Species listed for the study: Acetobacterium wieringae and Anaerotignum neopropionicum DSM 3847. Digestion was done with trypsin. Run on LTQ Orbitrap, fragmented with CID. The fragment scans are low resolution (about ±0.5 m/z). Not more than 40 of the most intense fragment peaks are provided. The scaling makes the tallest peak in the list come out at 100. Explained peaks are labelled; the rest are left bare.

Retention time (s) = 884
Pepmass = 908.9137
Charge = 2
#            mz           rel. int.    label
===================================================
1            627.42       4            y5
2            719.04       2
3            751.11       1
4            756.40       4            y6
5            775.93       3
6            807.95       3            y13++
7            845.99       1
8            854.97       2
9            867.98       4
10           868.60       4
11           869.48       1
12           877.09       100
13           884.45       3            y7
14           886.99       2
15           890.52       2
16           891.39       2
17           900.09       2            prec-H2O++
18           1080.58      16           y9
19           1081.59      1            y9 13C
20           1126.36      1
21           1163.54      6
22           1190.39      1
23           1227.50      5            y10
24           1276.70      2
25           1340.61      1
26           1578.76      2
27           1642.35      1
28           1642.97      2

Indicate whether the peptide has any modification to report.
Modified: yes (carbamidomethylation on C4 and oxidation on M6).

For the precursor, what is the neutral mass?
Mass (neutral) 1815.813 Da, computed as (m/z − 1.00728) × 2.

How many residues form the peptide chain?
Residues: 15.

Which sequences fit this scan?
TTNC[Carbamidomethyl]IM[Oxidation]PVKESYSDR 0.99

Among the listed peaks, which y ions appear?
y5, y6, y7, y9, y10 and y13.

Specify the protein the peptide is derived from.
Hydroxylamine reductase (hcp_1, A0A1F2PKQ6, Acetobacterium wieringae), residues 277 to 291; the same sequence is also encoded elsewhere (other genes: 1).

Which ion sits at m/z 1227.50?
For m/z 1227.50, the assignment is y10: the last 10 residues (MPVKESYSDR), charge 1+.